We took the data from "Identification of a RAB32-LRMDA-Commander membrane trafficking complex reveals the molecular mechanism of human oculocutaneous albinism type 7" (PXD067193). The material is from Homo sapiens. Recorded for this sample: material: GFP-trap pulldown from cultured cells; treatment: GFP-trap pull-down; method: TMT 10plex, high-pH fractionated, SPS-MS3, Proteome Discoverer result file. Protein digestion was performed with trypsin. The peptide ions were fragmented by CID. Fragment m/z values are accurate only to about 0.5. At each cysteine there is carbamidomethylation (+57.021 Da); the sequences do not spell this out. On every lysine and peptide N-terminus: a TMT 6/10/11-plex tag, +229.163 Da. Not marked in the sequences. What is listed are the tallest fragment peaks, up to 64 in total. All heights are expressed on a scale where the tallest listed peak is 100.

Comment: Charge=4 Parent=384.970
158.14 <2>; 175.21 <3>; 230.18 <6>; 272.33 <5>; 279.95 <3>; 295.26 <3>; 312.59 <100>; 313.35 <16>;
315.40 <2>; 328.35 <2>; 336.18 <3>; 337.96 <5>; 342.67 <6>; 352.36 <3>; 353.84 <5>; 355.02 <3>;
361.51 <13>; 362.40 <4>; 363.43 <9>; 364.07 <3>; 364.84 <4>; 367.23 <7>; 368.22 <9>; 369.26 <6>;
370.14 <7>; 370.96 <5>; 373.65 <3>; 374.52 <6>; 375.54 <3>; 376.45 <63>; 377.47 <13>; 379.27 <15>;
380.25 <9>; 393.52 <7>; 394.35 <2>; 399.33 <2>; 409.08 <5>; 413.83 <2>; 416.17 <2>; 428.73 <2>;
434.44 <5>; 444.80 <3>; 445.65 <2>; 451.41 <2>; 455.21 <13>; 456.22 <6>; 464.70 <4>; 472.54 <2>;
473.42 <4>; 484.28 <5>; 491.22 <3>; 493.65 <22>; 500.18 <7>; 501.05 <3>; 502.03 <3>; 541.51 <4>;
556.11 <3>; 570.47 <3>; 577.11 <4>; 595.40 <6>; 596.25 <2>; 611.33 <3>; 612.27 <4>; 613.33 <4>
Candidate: APGPPHSAHALPR (98%)
Modified residues: only the fixed ones
Calculated mass: 1535.8524 Da
From protein: G2 and S phase-expressed protein 1 (GTSE1, Q9NYZ3)
Position in protein: 202-214
Observed mass: 1535.851 Da
Stretches of unproven order: A1-G3, P5-H6, S7-R13
Explained peaks:
158.14 <2> = n/a; 175.21 <3> = n/a; 230.18 <6> = n/a; 272.33 <5> = n/a; 279.95 <3> = n/a; 295.26 <3> = n/a; 312.59 <100> = n/a; 313.35 <16> = n/a;
315.40 <2> = n/a; 328.35 <2> = n/a; 336.18 <3> = n/a; 337.96 <5> = n/a; 342.67 <6> = n/a; 352.36 <3> = n/a; 353.84 <5> = n/a; 355.02 <3> = n/a;
361.51 <13> = b9^3+ or y10^3+; 362.40 <4> = n/a; 363.43 <9> = n/a; 364.07 <3> = n/a; 364.84 <4> = n/a; 367.23 <7> = n/a; 368.22 <9> = y3-NH3; 369.26 <6> = n/a;
370.14 <7> = n/a; 370.96 <5> = n/a; 373.65 <3> = n/a; 374.52 <6> = n/a; 375.54 <3> = n/a; 376.45 <63> = y7^2+; 377.47 <13> = n/a; 379.27 <15> = n/a;
380.25 <9> = n/a; 393.52 <7> = n/a; 394.35 <2> = n/a; 399.33 <2> = n/a; 409.08 <5> = n/a; 413.83 <2> = n/a; 416.17 <2> = n/a; 428.73 <2> = n/a;
434.44 <5> = n/a; 444.80 <3> = n/a; 445.65 <2> = n/a; 451.41 <2> = n/a; 455.21 <13> = b3; 456.22 <6> = n/a; 464.70 <4> = n/a; 472.54 <2> = n/a;
473.42 <4> = n/a; 484.28 <5> = n/a; 491.22 <3> = n/a; 493.65 <22> = y9^2+; 500.18 <7> = n/a; 501.05 <3> = n/a; 502.03 <3> = n/a; 541.51 <4> = n/a;
556.11 <3> = n/a; 570.47 <3> = n/a; 577.11 <4> = n/a; 595.40 <6> = n/a; 596.25 <2> = n/a; 611.33 <3> = n/a; 612.27 <4> = n/a; 613.33 <4> = n/a